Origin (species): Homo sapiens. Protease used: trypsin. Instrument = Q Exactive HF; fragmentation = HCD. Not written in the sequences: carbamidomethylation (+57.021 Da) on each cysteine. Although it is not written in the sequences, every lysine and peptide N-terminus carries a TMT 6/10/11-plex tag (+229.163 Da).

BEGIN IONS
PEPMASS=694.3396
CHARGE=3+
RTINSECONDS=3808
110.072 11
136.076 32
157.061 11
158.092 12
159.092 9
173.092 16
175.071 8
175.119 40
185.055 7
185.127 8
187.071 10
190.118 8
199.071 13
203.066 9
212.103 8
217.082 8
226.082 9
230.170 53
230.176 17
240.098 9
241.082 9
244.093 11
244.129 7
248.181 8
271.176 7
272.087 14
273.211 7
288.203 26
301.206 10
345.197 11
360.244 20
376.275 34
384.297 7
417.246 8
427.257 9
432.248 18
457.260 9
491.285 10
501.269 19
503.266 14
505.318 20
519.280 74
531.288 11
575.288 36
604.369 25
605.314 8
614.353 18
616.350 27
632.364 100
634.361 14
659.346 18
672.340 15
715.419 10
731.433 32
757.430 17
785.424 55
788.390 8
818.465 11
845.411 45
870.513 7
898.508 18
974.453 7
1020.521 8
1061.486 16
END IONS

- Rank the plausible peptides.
  AMSLVSSDSEGEQNELR (very strong)

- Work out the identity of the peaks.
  [(157.061, "int. SS-H2O"), (158.092, "y_1-NH3"), (175.071, "int. SS"), (175.119, "y_1"), (185.055, "int. SD-H2O"), (187.071, "int. EG"), (199.071, "int. SE-H2O"), (203.066, "int. SD"), (217.082, "int. SE"), (226.082, "int. NE-H2O"), (230.170, "intact tag"), (244.093, "int. NE"), (271.176, "y_2-NH3"), (273.211, "a_1"), (288.203, "y_2"), (301.206, "b_1"), (417.246, "y_3"), (432.248, "b_2"), (491.285, "a_3"), (501.269, "b_3-H2O"), (519.280, "b_3"), (531.288, "y_4"), (604.369, "a_4"), (614.353, "b_4-H2O"), (632.364, "b_4"), (659.346, "y_5"), (731.433, "b_5"), (788.390, "y_6"), (818.465, "b_6"), (845.411, "y_7"), (974.453, "y_8"), (1020.521, "b_8"), (1061.486, "y_9")]

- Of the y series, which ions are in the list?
  y1, y2, y3, y4, y5, y6, y7, y8 and y9.

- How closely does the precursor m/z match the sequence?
  The deviation from the calculated m/z of 694.3388 is +1.2 ppm.

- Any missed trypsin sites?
  Missed cleavages: none.